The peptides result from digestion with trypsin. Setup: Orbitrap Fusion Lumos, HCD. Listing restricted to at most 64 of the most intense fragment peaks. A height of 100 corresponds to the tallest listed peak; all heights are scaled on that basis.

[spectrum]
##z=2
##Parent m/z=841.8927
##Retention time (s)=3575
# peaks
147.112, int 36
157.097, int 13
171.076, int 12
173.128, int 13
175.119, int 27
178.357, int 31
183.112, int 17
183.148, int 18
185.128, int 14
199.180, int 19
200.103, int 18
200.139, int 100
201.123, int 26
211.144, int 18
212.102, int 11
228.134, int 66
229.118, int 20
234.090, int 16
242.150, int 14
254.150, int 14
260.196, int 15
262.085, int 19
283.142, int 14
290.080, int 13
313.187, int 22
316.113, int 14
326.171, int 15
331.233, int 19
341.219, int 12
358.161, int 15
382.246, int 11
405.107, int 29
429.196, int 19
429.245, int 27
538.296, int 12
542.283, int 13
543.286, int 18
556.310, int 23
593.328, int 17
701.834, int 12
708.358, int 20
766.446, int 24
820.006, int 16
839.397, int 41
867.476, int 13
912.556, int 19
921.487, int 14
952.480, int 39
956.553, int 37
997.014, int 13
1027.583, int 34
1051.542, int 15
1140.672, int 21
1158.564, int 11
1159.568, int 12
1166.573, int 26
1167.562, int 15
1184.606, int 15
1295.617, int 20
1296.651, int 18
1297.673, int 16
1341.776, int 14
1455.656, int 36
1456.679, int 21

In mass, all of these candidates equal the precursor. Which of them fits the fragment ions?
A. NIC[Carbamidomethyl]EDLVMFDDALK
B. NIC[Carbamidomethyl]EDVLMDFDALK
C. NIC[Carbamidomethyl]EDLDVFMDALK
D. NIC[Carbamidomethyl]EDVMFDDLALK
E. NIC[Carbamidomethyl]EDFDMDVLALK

B. Matched b and y ions by option: 10 for A, 12 for B, 8 for C, 9 for D and 8 for E.

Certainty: confident
What each peak is:
147.112,y1
200.139,a2
228.134,b2
260.196,y2
331.233,y3
405.107,internal-C[Carbamidomethyl]ED
593.328,y5
708.358,y6
839.397,y7
952.480,y8
1051.542,y9
1166.573,y10
1295.617,y11
1455.656,y12